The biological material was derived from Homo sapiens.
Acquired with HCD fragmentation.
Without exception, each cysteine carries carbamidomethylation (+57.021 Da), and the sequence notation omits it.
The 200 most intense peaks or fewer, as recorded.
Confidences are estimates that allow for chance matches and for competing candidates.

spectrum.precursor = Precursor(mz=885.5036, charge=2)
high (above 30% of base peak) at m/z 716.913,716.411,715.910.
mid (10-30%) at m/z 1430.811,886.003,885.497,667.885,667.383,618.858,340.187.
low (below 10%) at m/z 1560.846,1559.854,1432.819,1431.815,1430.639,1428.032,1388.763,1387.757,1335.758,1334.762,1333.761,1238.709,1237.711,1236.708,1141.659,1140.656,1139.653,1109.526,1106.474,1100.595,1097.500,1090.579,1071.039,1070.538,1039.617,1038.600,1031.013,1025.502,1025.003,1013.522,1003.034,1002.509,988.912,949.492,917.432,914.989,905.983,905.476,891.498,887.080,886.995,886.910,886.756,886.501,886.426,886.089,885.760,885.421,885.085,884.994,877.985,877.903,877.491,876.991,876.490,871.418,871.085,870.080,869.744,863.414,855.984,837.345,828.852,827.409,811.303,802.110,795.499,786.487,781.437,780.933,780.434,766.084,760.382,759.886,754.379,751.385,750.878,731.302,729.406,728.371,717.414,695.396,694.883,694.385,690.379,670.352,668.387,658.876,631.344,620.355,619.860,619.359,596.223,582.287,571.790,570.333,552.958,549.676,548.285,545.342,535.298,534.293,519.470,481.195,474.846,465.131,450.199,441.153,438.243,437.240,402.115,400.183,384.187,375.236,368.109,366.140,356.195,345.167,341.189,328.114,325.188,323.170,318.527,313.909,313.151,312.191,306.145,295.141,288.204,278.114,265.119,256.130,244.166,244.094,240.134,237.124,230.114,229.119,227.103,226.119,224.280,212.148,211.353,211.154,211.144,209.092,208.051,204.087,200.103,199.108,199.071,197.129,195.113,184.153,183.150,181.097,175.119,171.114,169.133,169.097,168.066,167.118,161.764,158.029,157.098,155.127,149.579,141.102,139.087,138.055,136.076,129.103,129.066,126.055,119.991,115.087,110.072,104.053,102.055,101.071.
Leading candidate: PLEPPPPQQQLGLSLR, probability 0.99
Mods: none; Monoisotopic mass: 1768.9836 Da; Neutral mass: 1768.993 Da; Order taken from the database: P1-L2, P7-Q9, Q10-L11, G12-L13
Explained peaks: 101.07 (Imm-Q), 102.06 (Imm-E), 167.12 (int(PP-CO)), 171.11 (int(LG)), 175.12 (y1), 183.15 (a2), 184.15 (a2 isotope), 195.11 (int(PP)), 199.11 (int(EP-CO)), 209.09 (int(EP-H2O)), 211.14 (b2), 212.15 (b2 isotope), 226.12 (int(PQ)), 227.10 (int(EP)), 288.20 (y2), 312.19 (a3), 323.17 (int(PPQ)), 340.19 (b3), 341.19 (b3 isotope), 375.24 (y3), 437.24 (b4), 438.24 (b4 isotope), 534.29 (b5), 535.30 (b5 isotope), 545.34 (y5), 548.29 (int(PPPQQ)), 570.33 (y10++), 618.86 (y11++), 619.36 (y11++ isotope), 619.86 (y11++ 2nd isotope), 620.36 (y11++ 3rd isotope), 631.34 (b6), 658.88 (y12-NH3++), 667.38 (y12++), 667.89 (y12++ isotope), 668.39 (y12++ 2nd isotope), 715.91 (y13++), 716.41 (y13++ isotope), 716.91 (y13++ 2nd isotope), 717.41 (y13++ 3rd isotope), 780.43 (y14++), 780.93 (y14++ isotope), 781.44 (y14++ 2nd isotope), 786.49 (y7), 876.49 (precursor-H2O++), 876.99 (precursor-H2O++ isotope), 885.50 (precursor++), 886.00 (precursor++ isotope), 886.50 (precursor++ 2nd isotope), 887.00 (precursor++ 3rd isotope), 1139.65 (y10), 1140.66 (y10 isotope), 1141.66 (y10 2nd isotope), 1236.71 (y11), 1237.71 (y11 isotope), 1238.71 (y11 2nd isotope), 1333.76 (y12), 1334.76 (y12 isotope), 1335.76 (y12 2nd isotope), 1430.81 (y13), 1431.82 (y13 isotope), 1432.82 (y13 2nd isotope), 1559.85 (y14), 1560.85 (y14 isotope)